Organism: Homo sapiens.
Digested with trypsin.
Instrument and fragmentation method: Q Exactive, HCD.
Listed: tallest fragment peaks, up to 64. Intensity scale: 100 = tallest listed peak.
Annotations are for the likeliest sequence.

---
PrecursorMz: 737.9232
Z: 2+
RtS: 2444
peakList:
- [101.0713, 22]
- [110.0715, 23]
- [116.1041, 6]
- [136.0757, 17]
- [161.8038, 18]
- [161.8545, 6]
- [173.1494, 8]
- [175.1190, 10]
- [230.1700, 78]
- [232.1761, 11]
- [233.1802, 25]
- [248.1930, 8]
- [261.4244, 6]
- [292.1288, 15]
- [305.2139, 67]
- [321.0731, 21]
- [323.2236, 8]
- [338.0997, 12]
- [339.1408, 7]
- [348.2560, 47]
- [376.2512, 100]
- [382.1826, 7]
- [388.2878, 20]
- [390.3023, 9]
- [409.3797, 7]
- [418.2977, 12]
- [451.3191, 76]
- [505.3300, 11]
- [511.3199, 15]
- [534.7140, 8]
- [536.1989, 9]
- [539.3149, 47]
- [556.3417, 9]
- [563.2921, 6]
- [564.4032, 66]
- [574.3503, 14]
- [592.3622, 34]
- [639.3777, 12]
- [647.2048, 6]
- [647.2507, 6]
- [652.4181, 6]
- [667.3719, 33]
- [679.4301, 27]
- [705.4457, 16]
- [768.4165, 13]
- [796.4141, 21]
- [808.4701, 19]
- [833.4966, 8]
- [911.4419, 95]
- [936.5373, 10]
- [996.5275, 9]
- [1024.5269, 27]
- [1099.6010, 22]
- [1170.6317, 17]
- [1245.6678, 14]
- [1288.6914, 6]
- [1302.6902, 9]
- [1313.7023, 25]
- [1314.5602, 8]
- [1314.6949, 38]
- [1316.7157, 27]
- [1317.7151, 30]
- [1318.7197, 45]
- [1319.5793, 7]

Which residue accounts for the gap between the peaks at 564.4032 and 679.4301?
gap=115.0269; residue=aspartate (D); residue mass=115.0269

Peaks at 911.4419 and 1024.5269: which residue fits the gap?
Observed difference: 113.0850. Matching residue: leucine or isoleucine (L/I). Residue mass: 113.0841.

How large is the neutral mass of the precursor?
Evaluating 2 × (m/z − 1.00728) gives 1473.832 Da.

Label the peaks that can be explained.
ion	m/z
y(1) +K[TMTpro]	451.3191
y(2) +L	564.4032
y(3) +D	679.4301
y(4) +E	808.4701
y(5) +Q	936.5373
y(6) +Y	1099.6010
b(1) +[TMTpro]-A	376.2512
b(2) +Y	539.3149
b(3) +Q	667.3719
b(4) +E	796.4141
b(5) +D	911.4419
b(6) +L	1024.5269
a(1)	348.2560
a(2)	511.3199
a(3)	639.3777
a(4)	768.4165
a(6)	996.5275
YQ internal	292.1288
YQED internal	536.1989
Q immonium	101.0713
Y immonium	136.0757
intact tag	305.2139

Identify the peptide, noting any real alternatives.
- [TMTpro]-AYQEDLK[TMTpro]	99%

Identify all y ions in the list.
y1, y2, y3, y4, y5 and y6.

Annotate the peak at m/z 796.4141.
Peak at m/z 796.4141, assigned b(4): the first 4 residues (AYQE), charge 1+.

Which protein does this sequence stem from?
WW domain-binding protein 4 (WBP4, O75554), residues 75 to 81.